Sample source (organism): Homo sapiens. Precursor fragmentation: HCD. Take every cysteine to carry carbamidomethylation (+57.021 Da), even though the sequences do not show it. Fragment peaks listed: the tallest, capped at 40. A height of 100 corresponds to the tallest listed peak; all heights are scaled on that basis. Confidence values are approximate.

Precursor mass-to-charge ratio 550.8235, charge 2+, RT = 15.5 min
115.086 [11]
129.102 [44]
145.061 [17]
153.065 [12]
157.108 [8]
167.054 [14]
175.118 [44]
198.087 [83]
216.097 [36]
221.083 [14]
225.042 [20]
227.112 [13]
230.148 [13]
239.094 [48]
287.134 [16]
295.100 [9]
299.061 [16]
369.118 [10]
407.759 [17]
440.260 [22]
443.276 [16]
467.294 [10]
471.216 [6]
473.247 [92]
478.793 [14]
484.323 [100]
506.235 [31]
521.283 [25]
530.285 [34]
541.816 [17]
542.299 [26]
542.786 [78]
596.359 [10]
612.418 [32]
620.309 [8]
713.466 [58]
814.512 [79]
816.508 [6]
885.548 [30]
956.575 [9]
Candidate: GSAATTKPIVR
ID confidence: high, 99%
Elemental formula: C47H85N15O15
Calculated mass: 1099.6350 Da
Mass error: -2.3 ppm
Share of listed intensity explained: 52%
Cleavages seen: 7 of 10
Source protein: Centrosomal protein of 131 kDa (CEP131, Q9UPN4)
Species: Homo sapiens
Residues the ladder does not order: G1-S2, P8-V10
Peak assignments:
m/z 145.061: b2
m/z 157.108: y1-18
m/z 175.118: y1
m/z 198.087: b3-18
m/z 216.097: b3
m/z 230.148: int TK
m/z 287.134: b4
m/z 407.759: y7^2+
m/z 443.276: y8^2+
m/z 467.294: y4-17
m/z 471.216: b6-18
m/z 478.793: y9^2+
m/z 484.323: y4
m/z 541.816: p-18^2+
m/z 612.418: y5
m/z 713.466: y6
m/z 814.512: y7
m/z 885.548: y8